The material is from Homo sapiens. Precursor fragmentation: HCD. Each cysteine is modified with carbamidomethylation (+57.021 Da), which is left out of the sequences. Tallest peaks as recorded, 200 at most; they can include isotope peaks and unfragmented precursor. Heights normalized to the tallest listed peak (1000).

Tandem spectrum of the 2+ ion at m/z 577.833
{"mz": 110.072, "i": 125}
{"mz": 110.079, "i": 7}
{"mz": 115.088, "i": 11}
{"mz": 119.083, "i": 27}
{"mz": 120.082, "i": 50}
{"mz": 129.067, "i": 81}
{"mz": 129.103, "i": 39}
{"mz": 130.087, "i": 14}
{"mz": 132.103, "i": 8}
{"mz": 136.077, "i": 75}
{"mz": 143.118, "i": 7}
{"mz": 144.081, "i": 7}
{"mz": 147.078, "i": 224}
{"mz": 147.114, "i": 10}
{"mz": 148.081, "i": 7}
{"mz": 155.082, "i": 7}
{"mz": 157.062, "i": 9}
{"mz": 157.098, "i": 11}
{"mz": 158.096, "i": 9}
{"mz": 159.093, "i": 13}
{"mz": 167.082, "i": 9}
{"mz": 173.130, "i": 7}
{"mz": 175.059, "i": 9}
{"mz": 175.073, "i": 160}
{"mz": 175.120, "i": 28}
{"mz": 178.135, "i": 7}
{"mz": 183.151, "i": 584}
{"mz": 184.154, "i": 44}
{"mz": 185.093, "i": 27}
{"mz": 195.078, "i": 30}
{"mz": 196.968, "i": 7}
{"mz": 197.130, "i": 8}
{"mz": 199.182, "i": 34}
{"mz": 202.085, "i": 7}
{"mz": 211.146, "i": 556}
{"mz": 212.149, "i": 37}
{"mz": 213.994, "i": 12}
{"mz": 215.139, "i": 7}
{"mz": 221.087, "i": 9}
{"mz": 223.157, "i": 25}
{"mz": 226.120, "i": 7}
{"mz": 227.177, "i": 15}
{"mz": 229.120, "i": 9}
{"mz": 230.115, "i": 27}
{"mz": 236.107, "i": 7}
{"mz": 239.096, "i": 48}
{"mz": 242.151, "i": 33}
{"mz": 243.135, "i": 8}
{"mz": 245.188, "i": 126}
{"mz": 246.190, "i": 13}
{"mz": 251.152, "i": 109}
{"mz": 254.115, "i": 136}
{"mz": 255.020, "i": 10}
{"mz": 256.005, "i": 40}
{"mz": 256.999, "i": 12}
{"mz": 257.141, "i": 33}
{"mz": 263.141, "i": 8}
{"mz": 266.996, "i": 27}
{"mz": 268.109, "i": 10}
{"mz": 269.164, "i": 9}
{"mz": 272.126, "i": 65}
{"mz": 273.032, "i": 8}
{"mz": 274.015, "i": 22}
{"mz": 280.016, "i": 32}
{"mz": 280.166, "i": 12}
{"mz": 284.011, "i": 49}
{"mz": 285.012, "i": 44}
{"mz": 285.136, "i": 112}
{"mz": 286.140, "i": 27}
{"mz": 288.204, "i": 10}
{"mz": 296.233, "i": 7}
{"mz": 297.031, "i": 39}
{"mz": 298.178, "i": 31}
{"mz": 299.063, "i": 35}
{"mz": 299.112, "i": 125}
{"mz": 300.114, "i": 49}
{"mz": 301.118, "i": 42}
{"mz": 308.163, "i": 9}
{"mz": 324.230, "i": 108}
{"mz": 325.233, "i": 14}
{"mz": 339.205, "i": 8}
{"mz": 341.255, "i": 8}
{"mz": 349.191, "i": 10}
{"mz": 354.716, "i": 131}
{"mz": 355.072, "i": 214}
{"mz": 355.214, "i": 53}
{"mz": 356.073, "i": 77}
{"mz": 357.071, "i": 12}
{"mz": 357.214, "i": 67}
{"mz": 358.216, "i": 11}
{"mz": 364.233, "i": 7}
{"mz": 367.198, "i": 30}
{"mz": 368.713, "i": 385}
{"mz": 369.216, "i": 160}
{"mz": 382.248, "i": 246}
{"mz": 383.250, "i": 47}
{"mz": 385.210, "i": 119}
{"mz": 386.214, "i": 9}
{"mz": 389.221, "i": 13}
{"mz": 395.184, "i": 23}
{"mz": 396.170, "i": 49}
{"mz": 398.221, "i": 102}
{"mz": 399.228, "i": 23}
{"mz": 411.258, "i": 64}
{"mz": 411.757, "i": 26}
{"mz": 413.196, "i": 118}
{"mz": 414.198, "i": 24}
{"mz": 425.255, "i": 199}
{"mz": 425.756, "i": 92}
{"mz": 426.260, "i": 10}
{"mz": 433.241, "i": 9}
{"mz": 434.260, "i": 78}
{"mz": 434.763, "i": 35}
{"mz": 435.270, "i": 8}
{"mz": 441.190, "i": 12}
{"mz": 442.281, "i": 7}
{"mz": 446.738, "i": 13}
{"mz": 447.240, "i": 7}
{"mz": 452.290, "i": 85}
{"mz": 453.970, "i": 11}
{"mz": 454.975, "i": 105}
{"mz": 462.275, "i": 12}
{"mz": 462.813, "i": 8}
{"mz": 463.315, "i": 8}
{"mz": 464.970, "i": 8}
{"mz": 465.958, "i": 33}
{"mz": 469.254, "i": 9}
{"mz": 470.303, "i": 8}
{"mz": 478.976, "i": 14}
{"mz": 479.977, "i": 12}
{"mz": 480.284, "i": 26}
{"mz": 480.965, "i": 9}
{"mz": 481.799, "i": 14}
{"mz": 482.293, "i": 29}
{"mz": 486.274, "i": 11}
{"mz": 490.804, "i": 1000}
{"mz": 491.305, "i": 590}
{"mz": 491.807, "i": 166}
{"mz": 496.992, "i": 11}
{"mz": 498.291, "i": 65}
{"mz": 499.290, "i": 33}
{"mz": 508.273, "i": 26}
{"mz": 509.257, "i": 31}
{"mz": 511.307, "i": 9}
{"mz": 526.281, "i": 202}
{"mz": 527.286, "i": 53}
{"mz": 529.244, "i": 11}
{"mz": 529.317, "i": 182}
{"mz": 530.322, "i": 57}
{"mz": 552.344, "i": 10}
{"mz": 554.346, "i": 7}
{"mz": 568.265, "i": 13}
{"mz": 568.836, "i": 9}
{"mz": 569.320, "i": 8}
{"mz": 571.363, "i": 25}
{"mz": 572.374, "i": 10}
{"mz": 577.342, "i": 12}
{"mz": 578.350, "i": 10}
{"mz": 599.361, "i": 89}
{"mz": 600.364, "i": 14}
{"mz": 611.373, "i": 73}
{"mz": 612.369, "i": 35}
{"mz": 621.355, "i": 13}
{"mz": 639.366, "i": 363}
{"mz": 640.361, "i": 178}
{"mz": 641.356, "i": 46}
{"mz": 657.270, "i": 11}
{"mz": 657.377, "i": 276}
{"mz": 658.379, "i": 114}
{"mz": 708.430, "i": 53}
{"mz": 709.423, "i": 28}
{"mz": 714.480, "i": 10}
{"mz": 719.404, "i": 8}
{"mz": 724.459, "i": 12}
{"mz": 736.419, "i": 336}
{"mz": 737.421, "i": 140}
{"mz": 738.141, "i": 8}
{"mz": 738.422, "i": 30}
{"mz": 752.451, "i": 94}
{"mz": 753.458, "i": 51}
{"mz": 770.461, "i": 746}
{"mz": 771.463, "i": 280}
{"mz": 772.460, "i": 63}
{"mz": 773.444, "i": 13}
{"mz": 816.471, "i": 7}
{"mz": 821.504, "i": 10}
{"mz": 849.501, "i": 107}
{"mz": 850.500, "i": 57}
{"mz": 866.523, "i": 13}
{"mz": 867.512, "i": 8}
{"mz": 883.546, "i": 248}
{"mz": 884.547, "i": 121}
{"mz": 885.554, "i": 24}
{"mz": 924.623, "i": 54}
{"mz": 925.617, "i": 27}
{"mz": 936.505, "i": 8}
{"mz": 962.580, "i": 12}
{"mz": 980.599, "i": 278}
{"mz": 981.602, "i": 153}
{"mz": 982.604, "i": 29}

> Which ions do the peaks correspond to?
490.804 → y8++
770.461 → y6+
491.305 → y8++ iso1
183.151 → int. PL-CO
211.146 → int. PL
736.419 → int. PLIQFH
771.463 → y6+ iso1
980.599 → y8+
657.377 → y5+
883.546 → y7+
382.248 → y3+
147.078 → a2+
526.281 → int. IQFH
529.317 → y4+
491.807 → y8++ iso2
175.073 → b2+
981.602 → y8+ iso1
737.421 → int. PLIQFH iso1
254.115 → b3-H2O+
245.188 → y2+
110.072 → Imm-H
884.547 → y7+ iso1
385.210 → b4+
413.196 → int. QFH
658.379 → y5+ iso1
285.136 → int. FH
251.152 → int. HL
324.230 → int. PLI
398.221 → int. FHL
599.361 → int. PLIQF
452.290 → int. PLIQ
357.214 → a4+
498.291 → b5+
272.126 → b3+
772.460 → y6+ iso2
530.322 → y4+ iso1
527.286 → int. IQFH iso1
120.082 → Imm-F
383.250 → y3+ iso1
184.154 → int. PL-CO iso1
212.149 → int. PL iso1
257.141 → int. FH-CO
499.290 → b5+ iso1
242.151 → int. IQ
298.178 → int. SPL
738.422 → int. PLIQFH iso2
367.198 → b4-H2O+
982.604 → y8+ iso2
482.293 → y8-NH3++
185.093 → int. SP
286.140 → int. FH iso1
480.284 → b5-H2O+
223.157 → int. HL-CO
885.554 → y7+ iso2
414.198 → int. QFH iso1
399.228 → int. FHL iso1
227.177 → y2-H2O+
600.364 → int. PLIQF iso1
325.233 → int. PLI iso1
446.738 → b8-H2O++
389.221 → int. IQF
246.190 → y2+ iso1
866.523 → y7-NH3+
280.166 → int. SPL-H2O
358.216 → a4+ iso1
157.098 → int. SP-CO
157.062 → b2-H2O+
568.836 → precursor-H2O++
386.214 → b4+ iso1
167.082 → int. SP-H2O
511.307 → y4-H2O+
470.303 → a5+
569.320 → precursor-NH3++
132.103 → y1+
447.240 → b8-H2O++ iso1
442.281 → y7++
148.081 → a2+ iso1

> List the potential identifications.
#1 SSPLIQFHLL (99%)

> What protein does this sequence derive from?
AP-2 complex subunit alpha-2 (AP2A2, O94973), residues 516 to 525.

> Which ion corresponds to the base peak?
It is y8++ at m/z 490.804: the last 8 residues (PLIQFHLL), charge 2+.

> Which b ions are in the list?
b2, b3, b4 and b5.

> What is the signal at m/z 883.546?
m/z 883.546 = y7+; the last 7 residues (LIQFHLL), charge 1+.